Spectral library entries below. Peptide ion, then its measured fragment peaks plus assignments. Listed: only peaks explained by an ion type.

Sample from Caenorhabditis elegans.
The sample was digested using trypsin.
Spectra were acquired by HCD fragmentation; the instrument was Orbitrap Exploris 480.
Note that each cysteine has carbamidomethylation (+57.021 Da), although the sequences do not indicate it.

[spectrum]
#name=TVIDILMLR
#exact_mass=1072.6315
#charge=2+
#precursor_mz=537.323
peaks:
* 173.128:100 "a2"
* 175.120:6 "y1"
* 201.122:45 "b2"
* 419.243:11 "y3"
* 532.325:18 "y4"
* 645.408:23 "y5"
* 760.439:41 "y6"
* 873.515:78 "y7"
ID confidence: 0.99

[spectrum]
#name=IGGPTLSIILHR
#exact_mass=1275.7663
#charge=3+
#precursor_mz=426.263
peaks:
* 171.112:31 "b2"
* 175.118:43 "y1"
* 228.134:14 "b3"
* 312.174:27 "y2"
* 408.224:24 "b5-H2O"
* 525.326:16 "y9^2+"
* 538.343:49 "y4"
* 651.429:34 "y5"
* 738.457:100 "y6"
* 851.544:47 "y7"
* 952.590:31 "y8"
ID confidence: 0.99

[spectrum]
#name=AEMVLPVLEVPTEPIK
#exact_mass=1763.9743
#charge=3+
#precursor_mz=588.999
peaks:
* 147.112:11 "y1"
* 173.092:26 "a2"
* 197.128:10 "internal-PV"
* 201.086:26 "b2"
* 243.132:15 "internal-LE"
* 310.212:12 "internal-VLP"
* 332.127:21 "b3"
* 357.250:24 "y3"
* 544.276:17 "b5"
* 684.390:100 "y6"
* 783.458:15 "y7"
* 912.492:20 "y8"
ID confidence: 0.99

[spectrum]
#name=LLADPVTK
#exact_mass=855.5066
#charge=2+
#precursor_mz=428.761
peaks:
* 129.102:6 "y1-H2O"
* 130.086:2 "y1-NH3"
* 147.112:4 "y1"
* 157.133:4 "internal-LA-CO"
* 169.133:5 "internal-PV-CO"
* 185.128:4 "internal-LA"
* 197.128:5 "internal-PV"
* 199.179:100 "a2"
* 213.086:3 "internal-DP"
* 227.174:27 "b2"
* 230.148:4 "y2-H2O"
* 248.159:22 "y2"
* 280.164:3 "internal-PVT-H2O"
* 284.123:7 "internal-ADP"
* 298.175:6 "internal-PVT"
* 300.154:3 "internal-LAD"
* 347.230:2 "y3"
* 372.214:3 "y7^2+"
* 383.190:6 "internal-ADPV"
* 426.267:4 "y4-H2O"
* 444.280:84 "y4"
* 559.305:14 "y5"
* 630.343:94 "y6"
* 743.427:39 "y7"
ID confidence: 0.99

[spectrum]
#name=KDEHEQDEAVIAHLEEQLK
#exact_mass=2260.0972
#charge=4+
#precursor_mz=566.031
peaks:
* 129.102:54 "y1-H2O"
* 130.086:21 "y1-NH3"
* 147.112:39 "y1"
* 245.075:8 "internal-DE"
* 255.619:9 "b4^2+"
* 260.196:12 "y2"
* 311.626:11 "b5-NH3^2+"
* 316.113:12 "internal-DEA"
* 320.139:14 "b5^2+"
* 375.654:23 "b6-NH3^2+"
* 384.167:11 "b6^2+"
* 433.168:28 "b7-NH3^2+"
* 441.680:19 "b7^2+"
* 448.743:41 "y7^2+"
* 484.266:20 "y8^2+"
* 493.202:10 "b4-NH3"
* 497.689:11 "b8-NH3^2+"
* 506.204:14 "b8^2+"
* 510.228:31 "b4"
* 517.296:8 "y4"
* 533.206:28 "b9-NH3^2+"
* 540.802:25 "y9^2+"
* 541.717:34 "b9^2+"
* 561.773:75 "prec-NH3^4+"
* 562.023:100 "prec-NH3^4+ iso1"
* 582.741:12 "b10-NH3^2+"
* 590.336:17 "y10^2+"
* 591.248:25 "b10^2+"
* 625.851:21 "y11^2+"
* 630.317:11 "y16^3+"
* 639.264:12 "b5"
* 646.339:33 "y5"
* 647.797:9 "b11^2+"
* 690.378:10 "y12^2+"
* 690.879:11 "y12^2+ iso1"
* 711.670:23 "y18^3+"
* 712.007:39 "y18^3+ iso1"
* 747.889:24 "y13^2+"
* 759.421:63 "y6"
* 803.402:10 "y14-NH3^2+"
* 896.478:32 "y7"
* 937.421:15 "b16^2+"
* 967.516:34 "y8"
* 1065.412:9 "b9-NH3"
* 1080.596:15 "y9"
* 1082.440:11 "b9"
* 1181.499:11 "b10"
ID confidence: 0.99